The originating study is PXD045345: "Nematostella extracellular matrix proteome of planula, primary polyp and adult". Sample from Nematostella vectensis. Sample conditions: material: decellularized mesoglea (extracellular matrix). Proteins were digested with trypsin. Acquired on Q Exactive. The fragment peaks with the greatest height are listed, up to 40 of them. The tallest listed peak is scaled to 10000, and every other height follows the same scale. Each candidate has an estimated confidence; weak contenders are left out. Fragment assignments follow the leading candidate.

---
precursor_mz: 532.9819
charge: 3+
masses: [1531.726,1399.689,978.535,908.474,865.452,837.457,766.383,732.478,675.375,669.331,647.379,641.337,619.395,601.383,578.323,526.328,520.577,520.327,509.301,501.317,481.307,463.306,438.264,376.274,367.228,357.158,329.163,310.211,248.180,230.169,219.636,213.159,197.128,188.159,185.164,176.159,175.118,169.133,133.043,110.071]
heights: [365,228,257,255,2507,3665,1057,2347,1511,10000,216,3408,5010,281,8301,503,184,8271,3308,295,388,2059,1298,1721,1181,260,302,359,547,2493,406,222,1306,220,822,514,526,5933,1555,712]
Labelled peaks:
imm(H) 110.071
imm(C(cam)) 133.043
int PV-CO 169.133
int VL-CO 185.164
int PV 197.128
int VL 213.159
b2^2+ 219.636
tag ion 230.169
int PVL 310.211
int C[Carbamidomethyl]PV 357.158
b1 367.228
y1 376.274
b2 438.264
y2 463.306
a3 481.307
b3 509.301
y3 520.327
y4-H2O 601.383
y4 619.395
a4 641.337
b4 669.331
y5 732.478
b5 766.383
a6 837.457
b6 865.452
b7 978.535
Leading candidate: [TMT6plex]-HAAC[Carbamidomethyl]PVLVGSK[TMT6plex]
How sure: very strong
Molecular formula: C65[13C]8H123N17[15N]2O18S; Calculated mass: 1595.9223 Da; Precursor error: +1.0 ppm; Cleavages seen: 10 of 10; Precursor neutral mass: 1595.924 Da